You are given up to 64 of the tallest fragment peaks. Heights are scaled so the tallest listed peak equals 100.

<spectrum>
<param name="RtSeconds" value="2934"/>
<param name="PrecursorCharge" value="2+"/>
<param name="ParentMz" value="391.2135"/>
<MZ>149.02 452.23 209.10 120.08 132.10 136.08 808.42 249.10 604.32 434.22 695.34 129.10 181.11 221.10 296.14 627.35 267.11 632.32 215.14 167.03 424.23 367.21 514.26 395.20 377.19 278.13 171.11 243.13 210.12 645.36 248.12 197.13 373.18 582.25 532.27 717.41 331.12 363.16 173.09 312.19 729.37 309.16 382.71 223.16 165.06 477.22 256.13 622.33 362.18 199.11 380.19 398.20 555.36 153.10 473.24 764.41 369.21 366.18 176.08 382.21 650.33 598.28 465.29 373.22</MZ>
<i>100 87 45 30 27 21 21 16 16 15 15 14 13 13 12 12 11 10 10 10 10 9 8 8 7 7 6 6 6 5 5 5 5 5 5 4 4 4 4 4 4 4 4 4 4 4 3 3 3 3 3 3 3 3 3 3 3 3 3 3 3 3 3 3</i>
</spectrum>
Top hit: HASVGPTL [high]
Modifications: none; Formula: C34H56N10O11; Theoretical neutral mass: 780.4130 Da; Backbone bonds with an ion: 5 of 7; From protein: Olfactomedin-like protein 2B (OLFML2B, Q68BL8); Residues: 388-395
Explained peaks: 132.10 [y1]; 181.11 [a2]; 209.10 [b2]; 215.14 [y2-18]; 256.13 [internal GPT]; 278.13 [b3-18]; 296.14 [b3]; 312.19 [y3-18]; 367.21 [a4]; 369.21 [y4-18]; 377.19 [b4-18]; 382.21 [precursor-18^2]; 395.20 [b4]; 424.23 [a5]; 434.22 [b5-18]; 452.23 [b5]; 622.33 [a7]; 632.32 [b7-18]; 650.33 [b7]

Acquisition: The sample was sourced from Homo sapiens. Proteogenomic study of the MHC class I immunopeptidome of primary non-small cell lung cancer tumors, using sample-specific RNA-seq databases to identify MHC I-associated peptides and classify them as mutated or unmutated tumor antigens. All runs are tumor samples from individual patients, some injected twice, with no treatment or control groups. Sample details: material: lung tumor tissue; clinical group: non-small cell lung carcinoma; extract: MHC class I immunoprecipitation (W6/32), eluted peptides. Enzyme field: none; sample not digested. Which instrument? orbitrap.